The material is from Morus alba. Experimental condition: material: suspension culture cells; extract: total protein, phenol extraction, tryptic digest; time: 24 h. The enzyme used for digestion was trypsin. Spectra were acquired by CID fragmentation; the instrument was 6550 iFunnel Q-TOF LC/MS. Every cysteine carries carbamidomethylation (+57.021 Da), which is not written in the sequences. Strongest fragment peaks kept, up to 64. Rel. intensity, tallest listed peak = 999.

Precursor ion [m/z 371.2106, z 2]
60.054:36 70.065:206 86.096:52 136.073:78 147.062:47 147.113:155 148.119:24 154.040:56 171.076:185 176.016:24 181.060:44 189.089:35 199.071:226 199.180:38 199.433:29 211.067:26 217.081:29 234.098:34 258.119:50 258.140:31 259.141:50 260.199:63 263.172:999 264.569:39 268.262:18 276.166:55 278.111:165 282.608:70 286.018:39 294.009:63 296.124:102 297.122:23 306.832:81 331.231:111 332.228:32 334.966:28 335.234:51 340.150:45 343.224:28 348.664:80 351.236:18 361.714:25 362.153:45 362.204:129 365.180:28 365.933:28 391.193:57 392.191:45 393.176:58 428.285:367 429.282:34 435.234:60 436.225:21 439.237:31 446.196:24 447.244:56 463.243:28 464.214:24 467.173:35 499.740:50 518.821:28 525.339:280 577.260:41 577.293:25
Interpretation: ESPPALK (strong, 95%)
Modifications: none | Molecular formula: C33H56N8O11 | Calculated mass: 740.4069 Da | Error: -0.3 ppm | Explained intensity: 56% | Bonds covered: 5 of 6 | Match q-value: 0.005 | Protein: alpha-D-xyloside xylohydrolase (L484_014667, W9SB70) | Location: 105-111 | Measured neutral mass: 740.407 Da
Marked peaks: 263.172 [y5^2]; 428.285 [y4]; 525.339 [y5]; 199.071 [b2-H2O]; 70.065 [imm. P]; 147.113 [y1]; 362.204 [precursor-H2O^2]; 331.231 [y3]; 296.124 [b3-H2O]; 260.199 [y2]; 393.176 [b4-H2O]; 86.096 [imm. L/I]; 189.089 [a2]; 217.081 [b2]; 577.293 [b6-H2O]; 464.214 [b5-H2O]